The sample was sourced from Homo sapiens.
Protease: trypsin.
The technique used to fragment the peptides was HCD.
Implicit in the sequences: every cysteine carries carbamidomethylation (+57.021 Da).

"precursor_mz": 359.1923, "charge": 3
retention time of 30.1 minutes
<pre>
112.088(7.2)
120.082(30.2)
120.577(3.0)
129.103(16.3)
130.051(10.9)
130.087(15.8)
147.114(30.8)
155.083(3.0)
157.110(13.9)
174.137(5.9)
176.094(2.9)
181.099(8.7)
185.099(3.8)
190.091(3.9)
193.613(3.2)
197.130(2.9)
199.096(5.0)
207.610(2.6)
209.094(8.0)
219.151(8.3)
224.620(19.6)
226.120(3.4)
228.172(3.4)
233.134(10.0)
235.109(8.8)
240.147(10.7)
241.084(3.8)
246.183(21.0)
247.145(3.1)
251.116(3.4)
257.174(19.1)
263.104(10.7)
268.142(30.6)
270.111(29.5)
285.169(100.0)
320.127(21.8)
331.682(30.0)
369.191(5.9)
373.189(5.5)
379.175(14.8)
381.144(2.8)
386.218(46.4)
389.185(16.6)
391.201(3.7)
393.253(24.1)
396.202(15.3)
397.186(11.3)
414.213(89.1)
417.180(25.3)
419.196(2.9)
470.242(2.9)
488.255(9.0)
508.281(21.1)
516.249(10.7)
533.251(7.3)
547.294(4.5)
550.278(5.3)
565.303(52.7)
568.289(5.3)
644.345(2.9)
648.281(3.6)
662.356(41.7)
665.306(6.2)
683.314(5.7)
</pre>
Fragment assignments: 112.088 is Imm-R-NH3 | 120.082 is Imm-F | 129.103 is y1-H2O | 130.087 is y1-NH3 | 147.114 is y1 | 155.083 is internal-PG | 197.130 is y3 2+ | 199.096 is b3-NH3 2+ | 207.610 is b3 2+ | 219.151 is internal-FV-CO | 228.172 is y2-H2O | 235.109 is internal-DF-CO | 246.183 is y2 | 247.145 is internal-FV | 257.174 is a2 | 263.104 is internal-DF | 268.142 is b2-NH3 | 270.111 is internal-PGD | 285.169 is b2 | 320.127 is internal-GDF | 331.682 is y6 2+ | 386.218 is a3 | 393.253 is y3 | 396.202 is y7 2+ | 397.186 is b3-NH3 | 414.213 is b3 | 417.180 is internal-PGDF | 419.196 is internal-GDFV | 508.281 is y4 | 516.249 is internal-PGDFV | 547.294 is y5-H2O | 550.278 is b5-H2O | 565.303 is y5 | 568.289 is b5 | 644.345 is y6-H2O | 662.356 is y6 | 665.306 is b6-H2O | 683.314 is b6
Possible peptides:
1. RQEPGDFVK, confident, 99%
Mods: none
Formula: C47H74N14O15
Theoretical neutral mass: 1074.5458 Da
Precursor mass error: +8.6 ppm
Matched intensity: 80%
Cleavages seen: 7 of 8
Source protein: Gamma-aminobutyric acid receptor subunit alpha-3 (GABRA3, P34903)
Protein positions: 34-42
Species: Homo sapiens
Neutral mass: 1074.555 Da
Order taken from the database: R1-Q2